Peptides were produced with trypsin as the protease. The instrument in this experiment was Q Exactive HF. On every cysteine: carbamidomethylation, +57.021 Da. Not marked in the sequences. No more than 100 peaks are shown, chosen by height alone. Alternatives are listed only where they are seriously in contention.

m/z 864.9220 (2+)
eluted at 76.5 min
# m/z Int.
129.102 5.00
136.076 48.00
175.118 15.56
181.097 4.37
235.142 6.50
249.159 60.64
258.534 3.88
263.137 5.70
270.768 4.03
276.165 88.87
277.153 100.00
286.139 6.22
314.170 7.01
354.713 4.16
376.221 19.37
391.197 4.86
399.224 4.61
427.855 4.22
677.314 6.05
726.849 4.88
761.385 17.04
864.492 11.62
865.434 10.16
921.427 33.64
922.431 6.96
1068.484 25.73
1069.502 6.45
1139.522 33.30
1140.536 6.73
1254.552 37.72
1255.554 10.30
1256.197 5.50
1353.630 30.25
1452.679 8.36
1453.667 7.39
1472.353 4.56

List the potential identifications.
1. LYVVDAFCGANKDTR (prob. 0.99)

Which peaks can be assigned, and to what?
136.076 immonium Y | 175.118 y1+ | 235.142 internal YV-CO | 249.159 a2+ | 263.137 internal YV | 276.165 y2+ | 277.153 b2+ | 286.139 internal VDA | 314.170 internal VVD | 376.221 b3+ | 391.197 y3+ | 677.314 y12++ | 726.849 y13++ | 761.385 y7+ | 921.427 y8+ | 922.431 y8+ isotope | 1068.484 y9+ | 1139.522 y10+ | 1254.552 y11+ | 1255.554 y11+ isotope | 1353.630 y12+ | 1452.679 y13+